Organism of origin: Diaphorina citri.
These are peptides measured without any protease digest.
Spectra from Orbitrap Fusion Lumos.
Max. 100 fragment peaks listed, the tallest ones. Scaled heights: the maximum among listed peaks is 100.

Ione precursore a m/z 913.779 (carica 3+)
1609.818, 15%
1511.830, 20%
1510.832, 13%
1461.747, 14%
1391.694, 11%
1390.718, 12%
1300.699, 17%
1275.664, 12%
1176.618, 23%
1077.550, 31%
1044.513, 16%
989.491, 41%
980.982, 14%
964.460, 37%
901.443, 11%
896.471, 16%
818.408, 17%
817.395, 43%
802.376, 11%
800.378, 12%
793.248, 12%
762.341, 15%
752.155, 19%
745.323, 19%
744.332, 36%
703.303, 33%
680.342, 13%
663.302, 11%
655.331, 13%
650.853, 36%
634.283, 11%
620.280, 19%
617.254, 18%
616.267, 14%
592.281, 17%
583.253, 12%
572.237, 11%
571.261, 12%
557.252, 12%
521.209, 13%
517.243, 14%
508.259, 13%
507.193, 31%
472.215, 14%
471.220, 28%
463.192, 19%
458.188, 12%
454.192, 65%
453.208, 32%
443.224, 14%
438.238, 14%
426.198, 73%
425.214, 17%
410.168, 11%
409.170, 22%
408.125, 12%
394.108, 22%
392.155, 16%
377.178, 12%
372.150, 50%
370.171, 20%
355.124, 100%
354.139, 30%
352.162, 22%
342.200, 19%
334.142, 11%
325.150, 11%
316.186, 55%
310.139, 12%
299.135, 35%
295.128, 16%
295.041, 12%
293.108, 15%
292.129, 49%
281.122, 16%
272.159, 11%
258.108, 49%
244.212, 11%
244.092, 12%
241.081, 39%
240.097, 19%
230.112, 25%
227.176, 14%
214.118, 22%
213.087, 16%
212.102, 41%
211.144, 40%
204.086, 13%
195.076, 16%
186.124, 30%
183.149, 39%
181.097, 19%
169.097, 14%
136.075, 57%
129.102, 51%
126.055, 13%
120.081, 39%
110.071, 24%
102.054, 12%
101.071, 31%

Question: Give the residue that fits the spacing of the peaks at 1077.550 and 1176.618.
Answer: Gap 99.068: valine (V), residue mass 99.068.

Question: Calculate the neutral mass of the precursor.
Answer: From (m/z − 1.00728) × 3 we get 2738.315 Da.

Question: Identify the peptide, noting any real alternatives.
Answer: QENVYQPNSAFADVVIFHQNKQY
Conf.: very strong

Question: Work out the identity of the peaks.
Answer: 310.139: y(2), 438.238: y(3), 680.342: y(5), 817.395: y(6), 964.460: y(7), 1077.550: y(8), 1176.618: y(9), 1275.664: y(10), 1390.718: y(11), 1461.747: y(12), 989.491: y(17)^2, 258.108: b(2), 372.150: b(3), 471.220: b(4), 634.283: b(5), 762.341: b(6), 292.129: y(2)-H2O, 293.108: y(2)-NH3, 663.302: y(5)-NH3, 800.378: y(6)-NH3, 980.982: y(17)-NH3^2, 1044.513: y(18)-H2O^2, 240.097: b(2)-H2O, 241.081: b(2)-NH3, 354.139: b(3)-H2O, 355.124: b(3)-NH3, 453.208: b(4)-H2O, 454.192: b(4)-NH3, 616.267: b(5)-H2O, 617.254: b(5)-NH3, 744.332: b(6)-H2O, 745.323: b(6)-NH3, 101.071: a(1), 230.112: a(2), 443.224: a(4), 186.124: internal NV-CO, 212.102: internal PN, 214.118: internal NV, 244.092: internal EN, 281.122: internal PNS-H2O, 299.135: internal PNS, 334.142: internal FAD, 370.171: internal PNSA, 508.259: internal HQNK, 517.243: internal PNSAF, 102.054: imm(E), 110.071: imm(H), 120.081: imm(F), 136.075: imm(Y)

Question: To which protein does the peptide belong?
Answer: LOW QUALITY PROTEIN: homeobox protein 2-like (LOC108253070, A0A3Q0J9Q9), residues 134 to 156 (shared; other genes: 1).

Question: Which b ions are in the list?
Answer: b2, b3, b4, b5 and b6.

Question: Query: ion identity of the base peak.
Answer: Identity of m/z 355.124: b(3)-NH3 - the first 3 residues (QEN), charge 1+ after loss of ammonia.

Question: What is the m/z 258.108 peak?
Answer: The identity of the m/z 258.108 peak is b(2): the first 2 residues (QE), charge 1+.